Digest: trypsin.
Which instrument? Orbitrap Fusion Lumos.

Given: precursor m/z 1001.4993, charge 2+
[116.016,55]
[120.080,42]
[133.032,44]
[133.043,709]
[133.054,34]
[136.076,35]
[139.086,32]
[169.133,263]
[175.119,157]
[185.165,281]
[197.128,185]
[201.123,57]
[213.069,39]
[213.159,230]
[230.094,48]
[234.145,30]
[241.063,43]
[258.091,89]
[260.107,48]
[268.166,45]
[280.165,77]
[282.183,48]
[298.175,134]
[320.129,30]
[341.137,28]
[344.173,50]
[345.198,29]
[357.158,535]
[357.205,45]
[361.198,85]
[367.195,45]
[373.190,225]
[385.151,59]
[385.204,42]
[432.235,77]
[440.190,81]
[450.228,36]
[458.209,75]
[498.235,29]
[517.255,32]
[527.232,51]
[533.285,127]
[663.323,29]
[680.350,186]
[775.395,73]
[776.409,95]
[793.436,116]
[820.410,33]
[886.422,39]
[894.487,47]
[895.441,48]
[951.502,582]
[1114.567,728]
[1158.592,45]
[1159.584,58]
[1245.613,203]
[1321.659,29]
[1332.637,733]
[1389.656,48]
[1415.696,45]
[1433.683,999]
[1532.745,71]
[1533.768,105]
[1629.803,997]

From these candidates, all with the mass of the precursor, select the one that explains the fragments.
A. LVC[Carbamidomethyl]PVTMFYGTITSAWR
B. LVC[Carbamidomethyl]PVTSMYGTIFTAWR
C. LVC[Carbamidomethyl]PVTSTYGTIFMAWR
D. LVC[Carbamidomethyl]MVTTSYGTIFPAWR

The answer is B.

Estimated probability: 99%
Explained peaks: y12 at 1433.683, y14 at 1629.803, y11 at 1332.637, y9 at 1114.567, immonium C(cam) at 133.043, y8 at 951.502, internal VC[Carbamidomethyl]P at 357.158, a2 at 185.165, internal PV-CO at 169.133, b2 at 213.159, b3 at 373.190, y10 at 1245.613, y5 at 680.350, internal PV at 197.128, y1 at 175.119, internal PVT at 298.175, y4 at 533.285, y6 at 793.436, y6-NH3 at 776.409, internal C[Carbamidomethyl]P at 258.091, y2 at 361.198, internal PVT-H2O at 280.165, y3 at 432.235, internal C[Carbamidomethyl]PVT at 458.209, y13 at 1532.745, internal VT at 201.123, y2-NH3 at 344.173, internal VC[Carbamidomethyl] at 260.107, internal C[Carbamidomethyl]P-CO at 230.094, y7 at 894.487, immonium F at 120.080, y15-H2O++ at 886.422, immonium Y at 136.076, internal TSM at 320.129, y5-NH3 at 663.323, a3 at 345.198